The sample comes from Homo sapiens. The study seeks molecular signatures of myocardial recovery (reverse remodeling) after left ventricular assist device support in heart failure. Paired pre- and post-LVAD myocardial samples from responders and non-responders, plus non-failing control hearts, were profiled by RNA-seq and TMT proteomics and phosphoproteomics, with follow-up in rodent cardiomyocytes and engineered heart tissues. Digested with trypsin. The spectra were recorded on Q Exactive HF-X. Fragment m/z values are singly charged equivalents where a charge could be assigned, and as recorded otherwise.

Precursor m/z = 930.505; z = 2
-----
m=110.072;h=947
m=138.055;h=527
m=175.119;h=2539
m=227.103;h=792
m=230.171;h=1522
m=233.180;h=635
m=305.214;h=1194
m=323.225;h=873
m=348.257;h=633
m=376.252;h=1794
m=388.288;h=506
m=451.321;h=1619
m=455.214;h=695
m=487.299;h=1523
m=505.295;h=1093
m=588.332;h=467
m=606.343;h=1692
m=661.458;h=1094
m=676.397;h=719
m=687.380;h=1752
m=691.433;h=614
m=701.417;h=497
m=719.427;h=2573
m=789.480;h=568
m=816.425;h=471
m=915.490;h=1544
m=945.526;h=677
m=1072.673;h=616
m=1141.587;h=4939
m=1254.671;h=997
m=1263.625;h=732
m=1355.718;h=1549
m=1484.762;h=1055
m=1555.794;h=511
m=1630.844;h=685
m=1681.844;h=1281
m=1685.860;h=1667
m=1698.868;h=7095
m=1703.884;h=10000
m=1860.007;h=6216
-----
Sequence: (tmtpro)-AETLPEVEAELAQR, almost certain, 99%
Elemental formula: C74[13C]7H135N19[15N]2O28
Theoretical neutral mass: 1858.9961 Da
Explained intensity: 53%
Backbone bonds with an ion: 9 of 13
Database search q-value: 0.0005
Order taken from the database: P5-E6, A9-E10, L11-Q13
Interpreted peaks:
y1+ 175.119
y4+ 487.299
y6+ 687.380
y7+ 816.425
y8+ 915.490
y10+ 1141.587
y11+ 1254.671
y12+ 1355.718
y13+ 1484.762
b1+ 376.252
b2+ 505.295
b3+ 606.343
b4+ 719.427
b6+ 945.526
b3-H2O+ 588.332
b4-H2O+ 701.417
a1+ 348.257
a4+ 691.433
parent+ 1860.007
int PE 227.103
int PEVE 455.214
cleaved tag 305.214